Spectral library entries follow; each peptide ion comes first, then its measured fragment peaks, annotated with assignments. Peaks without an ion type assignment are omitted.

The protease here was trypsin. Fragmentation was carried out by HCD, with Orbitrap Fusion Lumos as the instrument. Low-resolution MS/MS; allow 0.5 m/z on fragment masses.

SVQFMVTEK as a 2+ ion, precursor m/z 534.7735
BEGIN PEAKS
159.09;100 [a2],
432.94;64 [y7-H2O++],
882.47;63 [y7],
754.43;58 [y6],
865.47;44 [y7-NH3],
377.27;41 [y3],
883.46;36 [y7 M+1],
607.36;31 [y5],
187.09;27 [b2],
755.43;27 [y6 M+1],
476.32;24 [y4],
866.44;18 [y7-NH3 M+1],
608.35;12 [y5 M+1],
864.49;12 [y7-H2O],
276.17;11 [y2],
315.20;11 [b3],
378.29;9 [y3 M+1],
258.18;9 [y2-H2O],
477.33;5 [y4 M+1],
462.28;5 [b4],
590.33;5 [y5-NH3],
736.42;4 [y6-H2O],
589.35;4 [y5-H2O],
441.85;3 [y7++],
304.24;3 [y5++],
458.32;3 [y4-H2O],
359.24;2 [y3-H2O],
591.26;2 [y5-NH3 M+1]
END PEAKS
Estimated confidence: 99%

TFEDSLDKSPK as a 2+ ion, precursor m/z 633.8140
BEGIN PEAKS
1018.54;100 [y9],
221.14;98 [a2],
1019.46;50 [y9 M+1],
889.56;45 [y8],
249.09;36 [b2],
583.56;34 [y10++],
774.50;30 [y7],
574.46;29 [y5],
244.10;28 [y2],
459.28;25 [y4],
509.92;24 [y9++],
693.38;21 [b6],
331.22;18 [y3],
890.54;17 [y8 M+1],
1023.58;15 [b9],
442.27;13 [y4-NH3],
493.16;11 [b4]
END PEAKS
Estimated confidence: 99%

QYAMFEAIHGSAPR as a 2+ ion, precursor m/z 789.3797
BEGIN PEAKS
1084.70;100 [y10],
624.36;98 [y6],
780.60;83 [parent-H2O++],
1286.73;73 [y12],
363.23;59 [b3],
1215.62;59 [y11],
487.27;58 [y5],
937.52;51 [y9],
808.54;46 [y8],
1085.61;42 [y10 M+1],
1216.66;42 [y11 M+1],
1287.66;36 [y12 M+1],
264.19;31 [a2],
737.49;31 [y7],
938.47;28 [y9 M+1],
809.52;26 [y8 M+1],
292.08;22 [b2],
466.24;21 [a4],
272.15;21 [y2],
625.38;21 [y6 M+1],
488.23;19 [y5 M+1],
345.17;15 [b3-H2O],
725.44;15 [y13++],
477.20;14 [b4-NH3],
275.12;13 [b2-NH3],
738.57;13 [y7 M+1],
823.40;12 [b7-H2O]
END PEAKS
Estimated confidence: 99%